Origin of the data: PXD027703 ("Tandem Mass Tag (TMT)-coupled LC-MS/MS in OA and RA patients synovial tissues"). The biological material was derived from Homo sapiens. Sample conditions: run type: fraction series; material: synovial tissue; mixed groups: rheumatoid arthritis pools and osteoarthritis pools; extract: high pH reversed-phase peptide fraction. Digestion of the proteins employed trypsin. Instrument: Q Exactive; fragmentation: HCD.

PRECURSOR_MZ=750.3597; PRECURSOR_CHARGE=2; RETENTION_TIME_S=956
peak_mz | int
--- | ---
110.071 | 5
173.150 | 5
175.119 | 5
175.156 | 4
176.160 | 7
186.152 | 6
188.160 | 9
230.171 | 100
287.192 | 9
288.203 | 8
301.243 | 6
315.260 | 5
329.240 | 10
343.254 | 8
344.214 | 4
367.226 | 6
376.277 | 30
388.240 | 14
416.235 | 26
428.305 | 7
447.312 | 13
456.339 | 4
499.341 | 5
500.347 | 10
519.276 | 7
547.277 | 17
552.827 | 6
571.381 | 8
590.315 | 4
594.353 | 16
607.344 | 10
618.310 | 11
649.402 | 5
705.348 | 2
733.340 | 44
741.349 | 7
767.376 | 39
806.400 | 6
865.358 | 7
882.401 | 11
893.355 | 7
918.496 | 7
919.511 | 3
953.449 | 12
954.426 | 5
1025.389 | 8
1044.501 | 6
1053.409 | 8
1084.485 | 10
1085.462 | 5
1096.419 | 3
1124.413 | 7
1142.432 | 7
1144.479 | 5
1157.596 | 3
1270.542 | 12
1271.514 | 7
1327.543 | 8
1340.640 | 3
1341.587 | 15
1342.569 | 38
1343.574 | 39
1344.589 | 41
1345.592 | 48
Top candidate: (tmt)-GEMADC(cam)C(cam)AK(tmt)
Probability correct: 99%
Modifications: a TMT 6/10/11-plex tag on the N-terminus, carbamidomethylation on C6, carbamidomethylation on C7 and a TMT 6/10/11-plex tag on K9 | Monoisotopic mass: 1498.6984 Da | Precursor mass error: +4.3 ppm | Explained intensity: 46% | Cleavages seen: 8 of 8 | Precursor neutral mass: 1498.705 Da | Termini: one end was not made by the enzyme | Order taken from the database: none
Assignments:
- 230.17: tag ion
- 287.19: b(1)
- 376.28: y(1)
- 388.24: a(2)
- 416.24: b(2)
- 447.31: y(2)
- 519.28: a(3)
- 547.28: b(3)
- 590.32: y(3)-NH3
- 607.34: y(3)
- 618.31: b(4)
- 705.35: a(5)
- 733.34: b(5)
- 741.35: p-H2O++
- 767.38: y(4)
- 882.40: y(5)
- 953.45: y(6)
- 1053.41: b(7)
- 1084.49: y(7)